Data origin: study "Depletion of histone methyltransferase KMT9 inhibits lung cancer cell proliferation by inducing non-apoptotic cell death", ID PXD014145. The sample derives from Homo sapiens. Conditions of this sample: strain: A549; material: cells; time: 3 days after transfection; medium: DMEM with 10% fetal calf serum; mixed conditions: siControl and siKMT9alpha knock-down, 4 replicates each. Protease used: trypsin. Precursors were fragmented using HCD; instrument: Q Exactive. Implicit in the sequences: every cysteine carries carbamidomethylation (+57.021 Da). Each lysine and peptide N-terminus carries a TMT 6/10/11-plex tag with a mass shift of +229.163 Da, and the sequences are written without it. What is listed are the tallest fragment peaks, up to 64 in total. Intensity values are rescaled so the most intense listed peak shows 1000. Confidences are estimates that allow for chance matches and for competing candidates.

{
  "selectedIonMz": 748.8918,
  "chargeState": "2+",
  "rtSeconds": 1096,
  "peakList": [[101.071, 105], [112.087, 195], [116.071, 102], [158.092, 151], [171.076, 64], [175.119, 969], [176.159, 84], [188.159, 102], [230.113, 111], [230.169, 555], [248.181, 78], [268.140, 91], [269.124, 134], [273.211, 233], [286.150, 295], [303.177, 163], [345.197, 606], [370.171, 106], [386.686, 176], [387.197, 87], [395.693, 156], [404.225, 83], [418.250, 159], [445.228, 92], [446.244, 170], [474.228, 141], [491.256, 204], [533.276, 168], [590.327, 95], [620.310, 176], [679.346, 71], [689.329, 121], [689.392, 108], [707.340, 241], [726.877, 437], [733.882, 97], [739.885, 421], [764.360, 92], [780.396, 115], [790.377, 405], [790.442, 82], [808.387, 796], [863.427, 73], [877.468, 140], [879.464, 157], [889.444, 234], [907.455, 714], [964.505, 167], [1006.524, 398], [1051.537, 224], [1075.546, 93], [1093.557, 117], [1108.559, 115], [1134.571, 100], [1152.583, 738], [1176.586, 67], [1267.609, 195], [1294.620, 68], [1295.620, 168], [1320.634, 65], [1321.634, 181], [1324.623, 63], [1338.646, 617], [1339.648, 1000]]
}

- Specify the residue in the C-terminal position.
  Arginine (R)

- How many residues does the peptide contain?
  A total of 12 residues.

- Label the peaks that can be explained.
  175.119 is y1; 303.177 is y2; 404.225 is y3; 491.256 is y4; 590.327 is y5; 689.392 is y6; 790.442 is y7; 877.468 is y8; 964.505 is y9; 1051.537 is y10; 1152.583 is y11; 345.197 is b1; 446.244 is b2; 533.276 is b3; 620.310 is b4; 707.340 is b5; 808.387 is b6; 907.455 is b7; 1006.524 is b8; 1093.557 is b9; 158.092 is y1-NH3; 286.150 is y2-NH3; 387.197 is y3-NH3; 474.228 is y4-NH3; 1134.571 is y11-H2O; 689.329 is b5-H2O; 790.377 is b6-H2O; 889.444 is b7-H2O; 1075.546 is b9-H2O; 1176.586 is b10-H2O; 418.250 is a2; 679.346 is a5; 780.396 is a6; 879.464 is a7; 739.885 is precursor-H2O++; 230.113 is TQ internal; 101.071 is imm. Q; 112.087 is imm. R-NH3; 230.169 is whole tag

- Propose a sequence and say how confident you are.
  DTSSSTVVSTQR (near certain)

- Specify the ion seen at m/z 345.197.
  That's b1 at m/z 345.197, in other words the first residue (D), charge 1+.